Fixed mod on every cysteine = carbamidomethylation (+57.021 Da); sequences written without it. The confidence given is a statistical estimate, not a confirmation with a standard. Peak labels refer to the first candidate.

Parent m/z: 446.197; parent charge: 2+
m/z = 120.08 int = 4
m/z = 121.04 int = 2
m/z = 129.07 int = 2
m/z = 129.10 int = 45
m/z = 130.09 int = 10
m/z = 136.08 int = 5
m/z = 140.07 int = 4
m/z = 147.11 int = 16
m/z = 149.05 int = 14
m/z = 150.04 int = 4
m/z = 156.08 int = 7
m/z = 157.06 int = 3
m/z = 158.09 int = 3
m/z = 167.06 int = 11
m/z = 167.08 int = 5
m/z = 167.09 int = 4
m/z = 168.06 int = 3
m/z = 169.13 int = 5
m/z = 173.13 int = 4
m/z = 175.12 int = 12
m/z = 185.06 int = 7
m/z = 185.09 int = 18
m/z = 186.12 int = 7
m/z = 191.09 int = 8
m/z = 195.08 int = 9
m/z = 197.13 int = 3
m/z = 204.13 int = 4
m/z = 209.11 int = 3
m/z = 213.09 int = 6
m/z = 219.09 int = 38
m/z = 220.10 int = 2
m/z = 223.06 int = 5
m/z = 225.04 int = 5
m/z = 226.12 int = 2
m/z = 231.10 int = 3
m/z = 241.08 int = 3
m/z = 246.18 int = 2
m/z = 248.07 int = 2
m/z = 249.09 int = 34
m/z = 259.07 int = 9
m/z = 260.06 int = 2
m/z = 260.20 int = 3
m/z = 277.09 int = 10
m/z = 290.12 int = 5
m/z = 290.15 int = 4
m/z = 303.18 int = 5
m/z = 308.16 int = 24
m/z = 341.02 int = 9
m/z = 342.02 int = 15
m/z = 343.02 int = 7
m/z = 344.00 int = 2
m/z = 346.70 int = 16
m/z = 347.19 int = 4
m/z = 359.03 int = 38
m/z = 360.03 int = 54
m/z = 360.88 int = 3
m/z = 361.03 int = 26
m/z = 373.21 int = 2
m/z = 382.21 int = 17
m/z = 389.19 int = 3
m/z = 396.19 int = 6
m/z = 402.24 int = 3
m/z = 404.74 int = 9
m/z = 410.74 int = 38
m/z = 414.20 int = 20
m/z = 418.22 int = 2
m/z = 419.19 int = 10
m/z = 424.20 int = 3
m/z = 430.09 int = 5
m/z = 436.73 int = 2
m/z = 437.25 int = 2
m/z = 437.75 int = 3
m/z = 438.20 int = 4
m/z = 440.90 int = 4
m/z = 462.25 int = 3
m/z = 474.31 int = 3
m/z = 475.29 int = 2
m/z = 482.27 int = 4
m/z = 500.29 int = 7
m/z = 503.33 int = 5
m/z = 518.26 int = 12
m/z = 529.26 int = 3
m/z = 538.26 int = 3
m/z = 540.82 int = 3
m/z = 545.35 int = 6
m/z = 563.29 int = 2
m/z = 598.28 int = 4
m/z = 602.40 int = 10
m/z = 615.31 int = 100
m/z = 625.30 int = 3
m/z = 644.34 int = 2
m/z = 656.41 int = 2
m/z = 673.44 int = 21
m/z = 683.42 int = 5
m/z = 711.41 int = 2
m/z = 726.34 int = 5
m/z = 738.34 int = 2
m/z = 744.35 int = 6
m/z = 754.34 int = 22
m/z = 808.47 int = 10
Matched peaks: 290.15 = y2 +RD; 419.19 = y3 +E; 518.26 = y4 +V; 615.31 = y5 +P; 308.16 = y5++; 744.35 = y6 +E; 277.09 = b2 +M(ox)E; 598.28 = y5-NH3; 726.34 = y6-H2O; 213.09 = b2-CH4SO; 259.07 = b2-H2O; 249.09 = a2; 414.20 = precursor-CH4SO++; 482.27 = internal PVER
Best hit: M(ox)EPVERD
ID confidence: 99%
Mods: oxidation on M1; Molecular formula: C35H58N10O15S; Explained intensity: 26%; Cleavages seen: 5 of 6; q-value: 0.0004; Organism: Dicentrarchus labrax; Neutral mass: 890.379 Da; Residues the ladder does not order: R6-D7

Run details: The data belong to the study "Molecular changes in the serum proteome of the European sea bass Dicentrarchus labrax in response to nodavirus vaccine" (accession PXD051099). The origin of the sample is Dicentrarchus labrax. Experimental condition: material: blood serum. The enzyme used for digestion was trypsin. MS instrument: Orbitrap Exploris 480.